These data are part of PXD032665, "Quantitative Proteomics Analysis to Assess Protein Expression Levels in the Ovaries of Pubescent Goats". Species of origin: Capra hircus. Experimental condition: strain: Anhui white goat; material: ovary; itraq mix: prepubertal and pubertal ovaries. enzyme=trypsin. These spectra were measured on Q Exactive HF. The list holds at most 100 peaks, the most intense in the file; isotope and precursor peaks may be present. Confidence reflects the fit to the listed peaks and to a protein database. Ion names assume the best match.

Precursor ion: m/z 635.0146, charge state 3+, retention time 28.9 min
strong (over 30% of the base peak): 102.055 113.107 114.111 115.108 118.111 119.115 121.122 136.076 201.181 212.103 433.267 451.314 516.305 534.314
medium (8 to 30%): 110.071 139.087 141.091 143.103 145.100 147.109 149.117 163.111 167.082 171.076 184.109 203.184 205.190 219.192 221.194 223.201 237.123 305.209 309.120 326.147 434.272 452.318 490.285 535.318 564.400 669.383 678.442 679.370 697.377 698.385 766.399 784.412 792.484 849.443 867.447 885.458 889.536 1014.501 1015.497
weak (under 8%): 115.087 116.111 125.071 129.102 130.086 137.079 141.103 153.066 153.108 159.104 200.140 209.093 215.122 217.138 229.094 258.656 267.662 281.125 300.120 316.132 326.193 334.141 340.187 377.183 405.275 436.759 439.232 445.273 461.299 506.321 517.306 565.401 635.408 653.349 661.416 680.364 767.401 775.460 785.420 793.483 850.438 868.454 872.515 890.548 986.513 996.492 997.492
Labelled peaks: {"451.314": "y1", "564.400": "y2", "678.442": "y3", "792.484": "y4", "889.536": "y5", "445.273": "y5++", "433.267": "b1", "534.314": "b2", "697.377": "b3", "784.412": "b4", "885.458": "b5", "1014.501": "b6", "661.416": "y3-NH3", "775.460": "y4-NH3", "872.515": "y5-NH3", "436.759": "y5-NH3++", "516.305": "b2-H2O", "679.370": "b3-H2O", "766.399": "b4-H2O", "867.447": "b5-H2O", "996.492": "b6-H2O", "405.275": "a1", "506.321": "a2", "669.383": "a3", "212.103": "internal-PN", "229.094": "internal-NN", "326.147": "internal-PNN", "102.055": "imm. E", "136.076": "imm. Y", "305.209": "cleaved tag", "113.107": "tag reporter", "114.111": "tag reporter", "115.108": "tag reporter", "116.111": "tag reporter", "118.111": "tag reporter", "119.115": "tag reporter", "121.122": "tag reporter", "137.079": "imm. Y isotope", "434.272": "b1 isotope", "452.318": "y1 isotope", "517.306": "b2-H2O isotope", "535.318": "b2 isotope", "565.401": "y2 isotope", "698.385": "b3 isotope", "767.401": "b4-H2O isotope", "785.420": "b4 isotope", "793.483": "y4 isotope", "868.454": "b5-H2O isotope", "997.492": "b6-H2O isotope", "1015.497": "b6 isotope"}
Interpretation: [iTRAQ8plex]-QTYSTEPNNLK[iTRAQ8plex] - 0.99
Monoisotopic mass: 1902.0308 Da; Precursor mass error: -4.6 ppm; Backbone bonds with an ion: 10 of 10; Measured neutral mass: 1902.022 Da